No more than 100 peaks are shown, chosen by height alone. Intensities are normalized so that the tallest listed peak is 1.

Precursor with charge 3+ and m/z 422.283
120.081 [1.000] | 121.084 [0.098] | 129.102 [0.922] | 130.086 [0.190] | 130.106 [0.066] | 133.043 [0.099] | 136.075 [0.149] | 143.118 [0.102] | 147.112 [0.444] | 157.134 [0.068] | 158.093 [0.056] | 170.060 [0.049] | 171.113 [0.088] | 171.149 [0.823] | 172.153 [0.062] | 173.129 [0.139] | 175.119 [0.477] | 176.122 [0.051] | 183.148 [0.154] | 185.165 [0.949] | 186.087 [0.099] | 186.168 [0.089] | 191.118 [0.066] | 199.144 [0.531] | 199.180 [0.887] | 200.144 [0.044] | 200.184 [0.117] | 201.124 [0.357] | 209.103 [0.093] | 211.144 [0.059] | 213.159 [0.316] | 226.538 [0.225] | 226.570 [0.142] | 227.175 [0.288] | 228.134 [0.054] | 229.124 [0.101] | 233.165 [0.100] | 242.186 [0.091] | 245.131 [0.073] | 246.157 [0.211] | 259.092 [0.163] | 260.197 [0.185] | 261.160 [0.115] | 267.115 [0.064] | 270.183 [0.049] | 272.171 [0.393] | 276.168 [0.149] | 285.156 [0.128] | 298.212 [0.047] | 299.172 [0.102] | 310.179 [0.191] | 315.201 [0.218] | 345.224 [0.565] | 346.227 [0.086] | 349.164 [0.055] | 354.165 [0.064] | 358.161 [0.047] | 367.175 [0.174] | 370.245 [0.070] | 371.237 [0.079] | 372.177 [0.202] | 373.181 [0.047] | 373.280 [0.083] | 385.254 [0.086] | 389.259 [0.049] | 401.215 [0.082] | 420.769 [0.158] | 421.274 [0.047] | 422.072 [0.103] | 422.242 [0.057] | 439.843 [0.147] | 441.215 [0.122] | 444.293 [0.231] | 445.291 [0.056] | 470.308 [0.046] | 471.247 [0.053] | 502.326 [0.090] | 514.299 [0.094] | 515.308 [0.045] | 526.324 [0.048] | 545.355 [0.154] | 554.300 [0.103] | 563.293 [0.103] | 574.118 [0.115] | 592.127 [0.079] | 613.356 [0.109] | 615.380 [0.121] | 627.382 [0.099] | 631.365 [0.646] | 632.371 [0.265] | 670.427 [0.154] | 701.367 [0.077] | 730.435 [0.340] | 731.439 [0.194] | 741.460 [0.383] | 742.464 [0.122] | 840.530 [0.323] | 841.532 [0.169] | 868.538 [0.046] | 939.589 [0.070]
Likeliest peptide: LIVVVANLKPAK (0.99)
Modified residues: none
Chemical formula: C60H109N15O14
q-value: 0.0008
Protein's organism: Fervidobacterium changbaicum
Precursor neutral mass: 1263.827 Da
Peak assignments:
129.102  y1-H2O
199.180  a2
147.112  y1
741.460  y7
201.124  y2-NH3
840.530  y8
227.175  b2
315.201  y3
130.086  y1-NH3
841.532  y8 13C
670.427  y6
285.156  int. VAN
742.464  y7 13C
200.184  a2 13C
299.172  int. ANL
371.237  y7^2
939.589  y9
130.106  y1-H2O 13C
270.183  y5-NH3^2
298.212  int. VVV
470.308  y9^2
Probable second peptide in the scan: AHTGPVFLMYK (3+, m/z 421.89): b2 209.103, b4 367.175, y3 441.215, y4 554.300, b6 563.293, y5 701.367

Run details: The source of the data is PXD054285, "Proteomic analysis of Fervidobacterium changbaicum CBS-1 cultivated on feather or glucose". The sample derives from Fervidobacterium changbaicum. Recorded for this sample: strain: CBS-1; genome: CP026721. Proteins were subjected to digestion with trypsin. Acquisition was done on Orbitrap Exploris 480.